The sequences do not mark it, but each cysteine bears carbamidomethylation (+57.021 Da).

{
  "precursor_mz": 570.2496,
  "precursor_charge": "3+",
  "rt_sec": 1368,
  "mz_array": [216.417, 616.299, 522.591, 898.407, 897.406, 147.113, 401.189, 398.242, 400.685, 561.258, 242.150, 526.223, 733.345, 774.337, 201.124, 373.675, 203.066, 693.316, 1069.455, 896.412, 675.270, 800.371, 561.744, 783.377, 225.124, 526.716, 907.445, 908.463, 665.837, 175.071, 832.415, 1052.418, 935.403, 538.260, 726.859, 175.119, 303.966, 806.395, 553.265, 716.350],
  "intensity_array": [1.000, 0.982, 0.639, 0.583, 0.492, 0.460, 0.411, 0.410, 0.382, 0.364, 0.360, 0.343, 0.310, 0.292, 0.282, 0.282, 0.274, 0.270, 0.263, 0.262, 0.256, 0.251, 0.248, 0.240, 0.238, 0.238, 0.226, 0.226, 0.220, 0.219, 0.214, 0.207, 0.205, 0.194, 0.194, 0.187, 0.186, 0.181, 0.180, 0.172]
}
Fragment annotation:
- a2, 175.071
- y1, 175.119
- b2, 203.066
- y11^2+, 561.258
- b7, 675.270
- y7, 733.345
- b8, 774.337
- y9, 935.403
Possible identities:
1) DSGRGDSVSDN(deam)GSEGLR - tentative, 60%

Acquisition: This sample is of Bos taurus origin. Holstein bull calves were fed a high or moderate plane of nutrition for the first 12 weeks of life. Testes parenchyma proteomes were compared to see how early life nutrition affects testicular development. Recorded for this sample: material: testes parenchyma. The sample was digested using trypsin. Spectra were acquired by HCD fragmentation; the instrument was Q Exactive.